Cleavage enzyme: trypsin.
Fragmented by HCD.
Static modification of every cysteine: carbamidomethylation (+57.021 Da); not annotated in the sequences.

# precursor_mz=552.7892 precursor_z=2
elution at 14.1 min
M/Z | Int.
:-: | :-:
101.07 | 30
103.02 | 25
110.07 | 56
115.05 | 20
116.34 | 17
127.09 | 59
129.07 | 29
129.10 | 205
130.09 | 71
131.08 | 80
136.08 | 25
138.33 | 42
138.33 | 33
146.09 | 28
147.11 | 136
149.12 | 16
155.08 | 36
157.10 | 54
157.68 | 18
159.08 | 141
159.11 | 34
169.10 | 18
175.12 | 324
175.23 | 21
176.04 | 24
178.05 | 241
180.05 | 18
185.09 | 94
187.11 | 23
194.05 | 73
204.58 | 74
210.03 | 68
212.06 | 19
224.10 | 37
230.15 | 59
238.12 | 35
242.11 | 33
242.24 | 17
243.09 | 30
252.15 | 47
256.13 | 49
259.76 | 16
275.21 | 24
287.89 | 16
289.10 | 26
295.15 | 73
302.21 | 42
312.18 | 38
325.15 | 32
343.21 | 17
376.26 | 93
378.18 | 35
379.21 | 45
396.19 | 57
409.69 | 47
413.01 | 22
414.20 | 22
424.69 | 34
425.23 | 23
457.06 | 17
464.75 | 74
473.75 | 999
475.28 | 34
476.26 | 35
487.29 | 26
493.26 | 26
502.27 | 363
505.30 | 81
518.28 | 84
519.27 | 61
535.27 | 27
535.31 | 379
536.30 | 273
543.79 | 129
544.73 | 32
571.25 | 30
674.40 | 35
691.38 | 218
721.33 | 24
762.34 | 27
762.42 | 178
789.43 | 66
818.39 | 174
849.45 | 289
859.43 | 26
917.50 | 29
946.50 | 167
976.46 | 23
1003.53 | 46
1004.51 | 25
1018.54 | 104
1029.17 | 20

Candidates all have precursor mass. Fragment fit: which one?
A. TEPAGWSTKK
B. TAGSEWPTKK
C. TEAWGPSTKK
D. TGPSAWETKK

Candidate D: TGPSAWETKK. Matched b and y ion counts: 5 for A, 5 for B, 5 for C and 15 for D.

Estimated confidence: very strong
Peak identities: [(127.09, "internal GP-CO"), (129.10, "y1-H2O"), (130.09, "y1-NH3"), (131.08, "a2"), (147.11, "y1"), (155.08, "internal GP"), (157.10, "internal PS-CO"), (159.08, "b2"), (185.09, "internal PS"), (224.10, "internal GPS-H2O"), (230.15, "internal TK"), (238.12, "b3-H2O"), (242.11, "internal GPS"), (256.13, "b3"), (275.21, "y2"), (325.15, "b4-H2O"), (376.26, "y3"), (396.19, "b5-H2O"), (414.20, "b5"), (425.23, "y7++"), (464.75, "y8-H2O++"), (473.75, "y8++"), (487.29, "y4-H2O"), (493.26, "y9-H2O++"), (502.27, "y9++"), (505.30, "y4"), (543.79, "precursor-H2O++"), (571.25, "internal PSAWE"), (691.38, "y5"), (762.42, "y6"), (849.45, "y7"), (946.50, "y8"), (1003.53, "y9")]